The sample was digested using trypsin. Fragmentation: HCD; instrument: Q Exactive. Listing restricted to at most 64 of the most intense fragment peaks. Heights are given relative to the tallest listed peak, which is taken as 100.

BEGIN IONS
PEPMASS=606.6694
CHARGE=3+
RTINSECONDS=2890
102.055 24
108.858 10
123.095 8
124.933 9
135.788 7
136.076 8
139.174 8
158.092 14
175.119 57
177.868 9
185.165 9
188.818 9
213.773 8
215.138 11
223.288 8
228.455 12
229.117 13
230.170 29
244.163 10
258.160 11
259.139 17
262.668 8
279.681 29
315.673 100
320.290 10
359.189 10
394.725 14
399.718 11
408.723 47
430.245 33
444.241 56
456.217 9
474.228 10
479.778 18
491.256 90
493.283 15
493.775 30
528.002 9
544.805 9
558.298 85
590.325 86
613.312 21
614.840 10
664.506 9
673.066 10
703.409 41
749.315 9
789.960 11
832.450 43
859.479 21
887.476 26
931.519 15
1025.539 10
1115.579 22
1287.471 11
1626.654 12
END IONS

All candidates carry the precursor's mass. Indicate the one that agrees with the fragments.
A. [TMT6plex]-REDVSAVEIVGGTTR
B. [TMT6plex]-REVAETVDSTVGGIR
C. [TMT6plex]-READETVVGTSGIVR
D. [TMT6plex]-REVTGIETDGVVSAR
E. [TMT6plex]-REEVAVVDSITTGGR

Chosen: A ([TMT6plex]-REDVSAVEIVGGTTR). Number of matched b and y ions: 15 for A, 2 for B, 2 for C, 2 for D and 3 for E.

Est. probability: 99%
Peak assignments: 175.119 y1 | 491.256 y5 | 590.325 y6 | 703.409 y7 | 832.450 y8 | 931.519 y9 | 258.160 b2 2+ | 315.673 b3 2+ | 408.723 b5 2+ | 887.476 b6 | 444.241 b6 2+ | 493.775 b7 2+ | 1115.579 b8 | 558.298 b8 2+ | 614.840 b9 2+ | 158.092 y1-NH3 | 259.139 y2-NH3 | 474.228 y5-NH3 | 613.312 b3-NH3 | 399.718 b5-H2O 2+ | 859.479 a6 | 229.117 VE internal | 102.055 Imm-E | 230.170 whole tag